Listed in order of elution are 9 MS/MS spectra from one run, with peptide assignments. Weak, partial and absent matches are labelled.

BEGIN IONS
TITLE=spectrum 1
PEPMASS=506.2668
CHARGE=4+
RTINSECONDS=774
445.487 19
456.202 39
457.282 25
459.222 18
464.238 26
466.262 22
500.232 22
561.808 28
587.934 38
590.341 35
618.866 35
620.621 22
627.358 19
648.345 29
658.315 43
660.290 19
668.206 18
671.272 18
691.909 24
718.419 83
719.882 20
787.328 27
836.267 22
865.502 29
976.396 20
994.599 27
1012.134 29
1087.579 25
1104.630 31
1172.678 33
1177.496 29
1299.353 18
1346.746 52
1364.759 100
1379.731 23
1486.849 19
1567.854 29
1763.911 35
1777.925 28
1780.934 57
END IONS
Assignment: DKPDMAEIEKFDKSKLK (confidence 90%)
Formula: C89H148N22O29S
Backbone bonds with an ion: 3 of 16
Neutral mass: 2021.038 Da
Peaks accounted for: 865.50 y7 | 1364.76 y11 | 456.20 b4 | 1104.63 y9-H2O | 1346.75 y11-H2O

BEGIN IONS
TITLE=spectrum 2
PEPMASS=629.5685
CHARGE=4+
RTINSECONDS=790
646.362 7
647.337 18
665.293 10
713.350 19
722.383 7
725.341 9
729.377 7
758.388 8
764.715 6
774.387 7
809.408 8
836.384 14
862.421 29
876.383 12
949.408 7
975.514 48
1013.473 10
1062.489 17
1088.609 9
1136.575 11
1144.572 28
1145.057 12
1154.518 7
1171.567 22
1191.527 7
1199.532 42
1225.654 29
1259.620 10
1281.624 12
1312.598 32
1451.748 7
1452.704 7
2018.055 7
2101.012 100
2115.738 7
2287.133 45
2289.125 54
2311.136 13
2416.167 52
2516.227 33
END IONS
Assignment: VEWYMRAQPEHIISEGRGKTQ (confidence 90%)
Formula: C110H171N33O33S
Backbone bonds with an ion: 9 of 20
Neutral mass: 2514.245 Da
Peaks accounted for: 646.36 y6 | 862.42 y8 | 975.51 y9 | 1088.61 y10 | 1225.65 y11 | 1451.75 y13 | 2101.01 y18 | 2287.13 y19 | 2416.17 y20 | 758.39 y7-NH3

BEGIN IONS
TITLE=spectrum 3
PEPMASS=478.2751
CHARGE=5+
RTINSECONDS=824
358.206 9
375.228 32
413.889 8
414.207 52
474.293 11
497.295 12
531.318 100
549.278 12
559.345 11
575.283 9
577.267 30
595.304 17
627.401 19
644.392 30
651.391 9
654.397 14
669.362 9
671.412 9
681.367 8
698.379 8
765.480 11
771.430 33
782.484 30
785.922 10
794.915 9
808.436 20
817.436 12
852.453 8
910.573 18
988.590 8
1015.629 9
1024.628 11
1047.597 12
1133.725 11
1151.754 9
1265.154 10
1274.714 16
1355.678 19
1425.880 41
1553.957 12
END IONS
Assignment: RQEYQEKGVRVLEKLGVTVR (confidence 90%)
Formula: C104H179N33O31
Backbone bonds with an ion: 9 of 19
Neutral mass: 2386.339 Da
Peaks accounted for: 375.23 y3 | 474.29 y4 | 531.32 y5 | 644.39 y6 | 1425.88 y13 | 1553.96 y14 | 414.21 b3 | 577.27 b4 | 808.44 b13(2+) | 358.21 y3-NH3 | 1355.68 b11-H2O

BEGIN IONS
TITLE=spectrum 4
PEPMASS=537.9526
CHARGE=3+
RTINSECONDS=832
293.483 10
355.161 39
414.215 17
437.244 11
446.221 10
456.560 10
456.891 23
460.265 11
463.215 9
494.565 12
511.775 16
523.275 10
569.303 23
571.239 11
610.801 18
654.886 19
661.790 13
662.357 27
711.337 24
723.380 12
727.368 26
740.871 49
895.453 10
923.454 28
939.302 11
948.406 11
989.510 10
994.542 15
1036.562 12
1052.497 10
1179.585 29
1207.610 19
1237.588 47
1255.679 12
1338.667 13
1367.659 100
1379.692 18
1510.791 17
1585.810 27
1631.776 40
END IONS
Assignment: TSKEPVSRHLCELL (confidence 90%)
Formula: C69H118N20O22S
Backbone bonds with an ion: 6 of 13
Neutral mass: 1610.836 Da
Peaks accounted for: 727.37 y6 | 1510.79 y13 | 446.22 b4 | 511.78 b9(2+) | 1367.66 b12 | 740.87 b13(2+) | 610.80 b11-H2O(2+)

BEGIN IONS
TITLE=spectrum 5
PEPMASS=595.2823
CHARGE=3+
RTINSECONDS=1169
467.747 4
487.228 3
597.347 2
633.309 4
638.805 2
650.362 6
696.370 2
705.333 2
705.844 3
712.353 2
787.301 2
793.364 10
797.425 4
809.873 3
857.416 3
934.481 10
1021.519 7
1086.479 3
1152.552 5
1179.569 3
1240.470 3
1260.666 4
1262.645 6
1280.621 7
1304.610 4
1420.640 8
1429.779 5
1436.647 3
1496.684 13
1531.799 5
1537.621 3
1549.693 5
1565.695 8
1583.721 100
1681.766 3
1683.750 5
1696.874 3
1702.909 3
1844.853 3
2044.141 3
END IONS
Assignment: TVSSEQMSHFRTLNF (confidence 99%)
Formula: C77H118N22O25S
Backbone bonds with an ion: 10 of 14
Neutral mass: 1782.825 Da
Peaks accounted for: 650.36 y5 | 797.43 y6 | 934.48 y7 | 467.75 y7(2+) | 1021.52 y8 | 1152.55 y9 | 1280.62 y10 | 705.33 y11(2+) | 1496.68 y12 | 1583.72 y13 | 809.87 b14(2+) | 1565.70 y13-H2O

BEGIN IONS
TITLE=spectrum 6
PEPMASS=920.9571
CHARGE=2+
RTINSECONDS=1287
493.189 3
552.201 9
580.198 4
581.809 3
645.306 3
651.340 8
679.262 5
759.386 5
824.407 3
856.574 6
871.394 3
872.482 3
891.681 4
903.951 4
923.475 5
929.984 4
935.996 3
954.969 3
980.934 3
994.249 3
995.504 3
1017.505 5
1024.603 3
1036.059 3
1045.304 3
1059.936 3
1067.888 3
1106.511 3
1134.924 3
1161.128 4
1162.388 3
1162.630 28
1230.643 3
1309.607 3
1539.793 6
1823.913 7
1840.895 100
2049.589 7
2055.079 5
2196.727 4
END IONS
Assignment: WDDYVPKLYEQLSGK (confidence 90%)
Formula: C86H125N19O26
Backbone bonds with an ion: 5 of 14
Neutral mass: 1839.900 Da
Peaks accounted for: 824.41 y7 | 1162.63 y10 | 1539.79 y13 | 580.20 b4 | 679.26 b5 | 1017.51 b8 | 1309.61 b10 | 552.20 a4 | 1840.90 p

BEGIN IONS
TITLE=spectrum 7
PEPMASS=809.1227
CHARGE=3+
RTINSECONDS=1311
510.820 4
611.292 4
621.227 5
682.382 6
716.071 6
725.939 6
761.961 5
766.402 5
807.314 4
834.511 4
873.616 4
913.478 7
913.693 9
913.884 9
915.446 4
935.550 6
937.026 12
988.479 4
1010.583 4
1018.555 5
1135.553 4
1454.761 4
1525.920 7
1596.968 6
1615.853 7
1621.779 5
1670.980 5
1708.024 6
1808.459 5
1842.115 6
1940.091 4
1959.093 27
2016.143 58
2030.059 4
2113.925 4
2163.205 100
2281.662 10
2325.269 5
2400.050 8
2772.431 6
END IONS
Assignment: VYFGSGFAAPFFIVRHQLLKK (confidence 90%)
Formula: C120H177N29O25
Backbone bonds with an ion: 6 of 20
Neutral mass: 2424.346 Da
Peaks accounted for: 1525.92 y12 | 1596.97 y13 | 834.51 y14(2+) | 2016.14 y18 | 2163.21 y19 | 611.29 b6

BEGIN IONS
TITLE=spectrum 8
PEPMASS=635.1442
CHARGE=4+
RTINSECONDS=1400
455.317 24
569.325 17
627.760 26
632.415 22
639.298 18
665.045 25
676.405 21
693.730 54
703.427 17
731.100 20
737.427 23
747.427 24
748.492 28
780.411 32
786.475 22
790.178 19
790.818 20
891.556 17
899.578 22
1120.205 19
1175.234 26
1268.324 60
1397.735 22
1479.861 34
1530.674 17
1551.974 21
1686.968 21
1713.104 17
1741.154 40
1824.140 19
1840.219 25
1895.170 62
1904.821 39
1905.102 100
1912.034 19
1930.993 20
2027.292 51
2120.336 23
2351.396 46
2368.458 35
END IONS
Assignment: AVQNVADVAVLQKHLRKLVPLLL (confidence 60%) or anything else (confidence 40%)
Neutral mass: 2536.548 Da
Peaks accounted for: 455.32 y4 | 1741.15 y15 | 1840.22 y16 | 1120.21 y20(2+) | 1175.23 y21-H2O(2+)

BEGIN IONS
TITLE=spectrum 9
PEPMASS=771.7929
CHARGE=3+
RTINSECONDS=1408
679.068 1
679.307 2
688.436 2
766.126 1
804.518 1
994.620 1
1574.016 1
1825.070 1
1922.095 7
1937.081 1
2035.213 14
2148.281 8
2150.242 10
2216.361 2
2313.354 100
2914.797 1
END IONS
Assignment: PGGDTIFGKIIRKEIPAKIIF (confidence 60%) or anything else (confidence 40%)
Neutral mass: 2312.357 Da
Peaks accounted for: 688.44 y6 | 1922.10 b18 | 2035.21 b19 | 2148.28 b20 | 804.52 y14-H2O(2+) | 766.13 p-NH3(3+)

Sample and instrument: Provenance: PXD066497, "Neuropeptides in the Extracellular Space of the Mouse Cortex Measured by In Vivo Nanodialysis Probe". Taxon: Mus musculus. Neuropeptides in the extracellular space of mouse primary somatosensory cortex were sampled in vivo with a membrane-free silicon nanodialysis probe and analysed by LC-MS (DDA-PASEF discovery, PRM-PASEF targeted). Somatosensory cortex tissue extracts were analysed by DDA to build a spectral library and to compare peptides with local mRNA expression. Dialysate: collected in capillaries, C18 ZipTip cleanup. Tissue: three-step extraction (water, acidified acetone, 0.25% formic acid). nanoElute C18 column (75 µm x 150 mm), 0.1% formic acid/acetonitrile gradient, timsTOF Pro, DDA-PASEF or PRM-PASEF. No protease was added before measurement. The instrument was timsTOF Pro.